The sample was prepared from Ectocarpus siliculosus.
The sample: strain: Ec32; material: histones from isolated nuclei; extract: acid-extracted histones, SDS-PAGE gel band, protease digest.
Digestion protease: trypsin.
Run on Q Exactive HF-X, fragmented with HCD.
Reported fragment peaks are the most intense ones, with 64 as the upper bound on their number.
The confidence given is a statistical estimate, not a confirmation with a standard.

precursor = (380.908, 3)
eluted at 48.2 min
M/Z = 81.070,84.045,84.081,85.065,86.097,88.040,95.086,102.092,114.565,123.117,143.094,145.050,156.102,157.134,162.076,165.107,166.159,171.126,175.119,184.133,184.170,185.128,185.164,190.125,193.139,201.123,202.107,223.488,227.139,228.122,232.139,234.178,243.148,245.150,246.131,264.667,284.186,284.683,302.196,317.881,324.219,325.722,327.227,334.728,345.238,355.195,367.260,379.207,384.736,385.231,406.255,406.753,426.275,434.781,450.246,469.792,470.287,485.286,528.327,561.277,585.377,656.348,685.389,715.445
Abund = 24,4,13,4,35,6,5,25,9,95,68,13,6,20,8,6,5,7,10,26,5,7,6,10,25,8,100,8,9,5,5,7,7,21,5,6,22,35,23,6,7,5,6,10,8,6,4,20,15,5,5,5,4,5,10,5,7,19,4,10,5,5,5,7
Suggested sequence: ALQIAEIVKR
Confidence in the match: 0.85
Modifications: none | Calculated monoisotopic mass: 1139.7026 Da | Explained intensity: 13% | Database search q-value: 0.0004 | Protein: glycerol-3-phosphate dehydrogenase (GPD, D7FI31) | Protein positions: 369-378 | Neutral mass: 1139.702 Da
Peaks accounted for: 86.097 (immonium L/I); 157.134 (a2); 84.081 (immonium K-NH3); 175.119 (y1); 470.287 (y8-NH3^2); 185.128 (b2); 715.445 (y6); 469.792 (y8-H2O^2); 406.255 (y7-NH3^2); 84.045 (immonium E-H2O); 426.275 (b4)